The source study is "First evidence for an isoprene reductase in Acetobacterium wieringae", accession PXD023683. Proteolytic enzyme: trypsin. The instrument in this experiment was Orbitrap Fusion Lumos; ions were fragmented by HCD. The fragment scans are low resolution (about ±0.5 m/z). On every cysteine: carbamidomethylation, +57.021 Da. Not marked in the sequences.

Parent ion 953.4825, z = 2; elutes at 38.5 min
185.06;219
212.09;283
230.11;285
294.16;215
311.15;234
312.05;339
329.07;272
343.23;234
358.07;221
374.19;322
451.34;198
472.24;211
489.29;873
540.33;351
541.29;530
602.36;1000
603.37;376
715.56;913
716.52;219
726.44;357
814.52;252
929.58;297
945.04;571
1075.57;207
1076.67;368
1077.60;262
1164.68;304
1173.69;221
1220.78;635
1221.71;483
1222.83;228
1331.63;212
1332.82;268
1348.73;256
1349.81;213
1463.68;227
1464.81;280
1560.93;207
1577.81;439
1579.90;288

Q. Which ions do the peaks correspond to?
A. 374.19: y3 +NIK; 489.29: y4 +D; 602.36: y5 +I; 715.56: y6 +I; 814.52: y7 +V; 929.58: y8 +D; 1076.67: y9 +F; 1220.78: y11 +GS; 1348.73: y12 +Q; 1463.68: y13 +D; 1577.81: y14 +N; 230.11: b2 +QT; 329.07: b3 +V; 472.24: y4-NH3; 1331.63: y12-NH3; 212.09: b2-H2O; 311.15: b3-H2O; 540.33: b5-H2O; 541.29: b5-NH3; 1075.57: b10-NH3; 603.37: y5 M+1; 716.52: y6 M+1; 1077.60: y9 M+1; 1221.71: y11 M+1; 1349.81: y12 M+1

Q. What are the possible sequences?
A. QTVNDQGSFDVIIDNIK 0.99

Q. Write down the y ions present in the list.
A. y3, y4, y5, y6, y7, y8, y9, y11, y12, y13 and y14.

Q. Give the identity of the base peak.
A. mz=602.36; ion=y5; description=the last 5 residues (IDNIK), charge 1+